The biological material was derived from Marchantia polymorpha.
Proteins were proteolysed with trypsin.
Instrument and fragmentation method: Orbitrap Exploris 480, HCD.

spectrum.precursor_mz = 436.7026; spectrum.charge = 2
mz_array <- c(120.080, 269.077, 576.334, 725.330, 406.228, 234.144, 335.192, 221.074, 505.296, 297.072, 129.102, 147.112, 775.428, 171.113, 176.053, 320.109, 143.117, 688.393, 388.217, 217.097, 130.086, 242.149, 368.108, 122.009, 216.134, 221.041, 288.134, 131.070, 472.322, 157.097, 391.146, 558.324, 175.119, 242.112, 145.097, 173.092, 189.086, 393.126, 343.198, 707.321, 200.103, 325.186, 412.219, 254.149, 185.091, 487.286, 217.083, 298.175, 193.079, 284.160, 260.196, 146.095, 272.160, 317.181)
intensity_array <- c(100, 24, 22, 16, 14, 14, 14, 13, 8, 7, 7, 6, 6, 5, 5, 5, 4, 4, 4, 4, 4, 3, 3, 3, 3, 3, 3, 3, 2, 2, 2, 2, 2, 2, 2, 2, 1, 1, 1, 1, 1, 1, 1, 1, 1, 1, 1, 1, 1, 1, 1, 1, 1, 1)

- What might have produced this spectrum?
  FC[Methylthio]AVATSK
Match confidence: secure, 99%

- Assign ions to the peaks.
  120.080 (imm(F)) | 129.102 (y1-H2O) | 130.086 (y1-NH3) | 143.117 (internal AV-CO) | 145.097 (internal AT-CO) | 147.112 (y1) | 171.113 (internal AV) | 173.092 (internal AT) | 189.086 (internal TS) | 216.134 (y2-H2O) | 221.041 (internal C[Methylthio]A) | 234.144 (y2) | 242.149 (internal AVA) | 254.149 (internal VAT-H2O) | 269.077 (a2) | 272.160 (internal VAT) | 297.072 (b2) | 317.181 (y3-H2O) | 320.109 (internal C[Methylthio]AV) | 335.192 (y3) | 343.198 (internal AVAT) | 368.108 (b3) | 388.217 (y4-H2O) | 391.146 (internal C[Methylthio]AVA) | 406.228 (y4) | 487.286 (y5-H2O) | 505.296 (y5) | 558.324 (y6-H2O) | 576.334 (y6) | 707.321 (y7-H2O) | 725.330 (y7)

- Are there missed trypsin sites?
  No missed cleavages.

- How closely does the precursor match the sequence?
  theoretical_mz=436.7039; error=-2.9 ppm.